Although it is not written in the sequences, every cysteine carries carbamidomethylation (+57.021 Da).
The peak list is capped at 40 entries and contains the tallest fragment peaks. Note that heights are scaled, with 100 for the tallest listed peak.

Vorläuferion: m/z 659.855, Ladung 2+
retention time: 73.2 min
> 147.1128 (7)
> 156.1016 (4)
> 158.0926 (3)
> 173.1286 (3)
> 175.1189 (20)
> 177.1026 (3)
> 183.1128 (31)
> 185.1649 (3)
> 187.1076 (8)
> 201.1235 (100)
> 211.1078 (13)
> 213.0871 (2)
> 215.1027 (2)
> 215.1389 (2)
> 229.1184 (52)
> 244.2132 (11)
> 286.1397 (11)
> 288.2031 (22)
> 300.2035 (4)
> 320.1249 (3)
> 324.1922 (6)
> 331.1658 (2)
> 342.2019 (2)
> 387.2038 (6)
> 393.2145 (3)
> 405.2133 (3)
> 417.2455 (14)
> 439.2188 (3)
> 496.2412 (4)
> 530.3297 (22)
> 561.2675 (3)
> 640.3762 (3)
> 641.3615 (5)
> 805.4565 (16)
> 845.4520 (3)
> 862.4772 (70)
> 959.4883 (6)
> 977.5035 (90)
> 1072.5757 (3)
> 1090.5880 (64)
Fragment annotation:
y1 175.1189
y2 288.2031
y3 417.2455
y4 530.3297
y6 805.4565
y7 862.4772
y8 977.5035
y9 1090.5880
b2 229.1184
b3 342.2019
y1-NH3 158.0926
y5-H2O 640.3762
y5-NH3 641.3615
y7-NH3 845.4520
y8-H2O 959.4883
y9-H2O 1072.5757
b2-H2O 211.1078
b3-H2O 324.1922
b4-H2O 439.2188
b5-H2O 496.2412
a2 201.1235
int LDG 286.1397
int DGF 320.1249
Likeliest peptide: EVLDGFQLEIR 0.99
Calculated mass: 1317.6929 Da
Explained intensity: 85%
Bonds covered: 8 of 10
Stretches of unproven order: E1-V2, F6-Q7

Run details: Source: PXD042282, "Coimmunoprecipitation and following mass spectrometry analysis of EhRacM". Sample: Entamoeba histolytica HM-1:IMSS. The sample: strain: HM-1:IMSS; material: trophozoites; genotype: HA-EhRacM overexpression; treatment: DSP crosslinking; medium: BIS medium; extract: anti-HA co-immunoprecipitation eluate. Digest: trypsin. The experiment used Orbitrap Fusion Lumos as its mass spectrometer.